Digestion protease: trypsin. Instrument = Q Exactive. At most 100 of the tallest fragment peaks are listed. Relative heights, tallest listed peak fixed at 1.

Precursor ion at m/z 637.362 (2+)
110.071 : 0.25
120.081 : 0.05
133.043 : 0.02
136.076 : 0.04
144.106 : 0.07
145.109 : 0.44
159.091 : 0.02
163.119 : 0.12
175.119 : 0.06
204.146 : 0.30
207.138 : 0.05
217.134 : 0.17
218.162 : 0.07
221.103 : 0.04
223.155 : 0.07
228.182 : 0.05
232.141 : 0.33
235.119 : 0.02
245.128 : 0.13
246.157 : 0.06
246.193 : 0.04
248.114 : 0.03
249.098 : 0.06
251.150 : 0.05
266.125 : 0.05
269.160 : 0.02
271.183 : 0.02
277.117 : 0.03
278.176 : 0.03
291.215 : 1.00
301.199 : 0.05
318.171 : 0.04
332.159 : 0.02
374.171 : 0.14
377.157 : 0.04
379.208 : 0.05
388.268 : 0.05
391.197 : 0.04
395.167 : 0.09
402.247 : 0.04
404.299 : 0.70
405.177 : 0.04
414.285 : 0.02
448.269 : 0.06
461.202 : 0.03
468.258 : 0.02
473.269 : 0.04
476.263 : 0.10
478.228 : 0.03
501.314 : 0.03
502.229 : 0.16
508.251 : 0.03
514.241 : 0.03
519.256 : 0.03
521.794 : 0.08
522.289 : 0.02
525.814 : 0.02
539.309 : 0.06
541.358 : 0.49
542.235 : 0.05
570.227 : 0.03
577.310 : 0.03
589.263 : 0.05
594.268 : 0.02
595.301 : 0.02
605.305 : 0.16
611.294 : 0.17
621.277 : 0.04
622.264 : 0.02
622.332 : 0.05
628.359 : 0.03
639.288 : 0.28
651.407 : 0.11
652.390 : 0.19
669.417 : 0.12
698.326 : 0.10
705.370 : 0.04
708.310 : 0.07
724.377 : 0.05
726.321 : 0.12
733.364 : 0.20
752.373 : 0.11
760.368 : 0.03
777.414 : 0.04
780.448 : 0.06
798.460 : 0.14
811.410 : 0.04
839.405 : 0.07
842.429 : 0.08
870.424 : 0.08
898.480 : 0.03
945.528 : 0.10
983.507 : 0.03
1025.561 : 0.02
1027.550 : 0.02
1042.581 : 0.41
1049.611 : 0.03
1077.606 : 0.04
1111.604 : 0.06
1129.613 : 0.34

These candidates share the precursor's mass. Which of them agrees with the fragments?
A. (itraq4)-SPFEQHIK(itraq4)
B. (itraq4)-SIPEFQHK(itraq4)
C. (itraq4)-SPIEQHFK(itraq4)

A = (itraq4)-SPFEQHIK(itraq4).

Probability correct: 99%
Ions assigned: 110.071 is immonium H, 120.081 is immonium F, 145.109 is cleaved tag, 204.146 is a1, 217.134 is internal PF-CO, 223.155 is internal HI-CO, 232.141 is b1, 245.128 is internal PF, 251.150 is internal HI, 266.125 is internal QH, 277.117 is internal FE, 291.215 is y1, 301.199 is a2, 374.171 is internal PFE, 377.157 is internal EQH-H2O, 379.208 is internal QHI, 395.167 is internal EQH, 404.299 is y2, 405.177 is internal FEQ, 448.269 is a3, 473.269 is y6++, 476.263 is b3, 502.229 is internal PFEQ, 508.251 is internal EQHI, 521.794 is y7++, 541.358 is y3, 542.235 is internal FEQH, 577.310 is a4, 605.305 is b4, 628.359 is prec-H2O++, 639.288 is internal PFEQH, 651.407 is y4-H2O, 652.390 is y4-NH3, 669.417 is y4, 705.370 is a5, 733.364 is b5, 752.373 is internal PFEQHI, 780.448 is y5-H2O, 798.460 is y5, 842.429 is a6, 870.424 is b6, 945.528 is y6, 983.507 is b7, 1025.561 is y7-NH3, 1042.581 is y7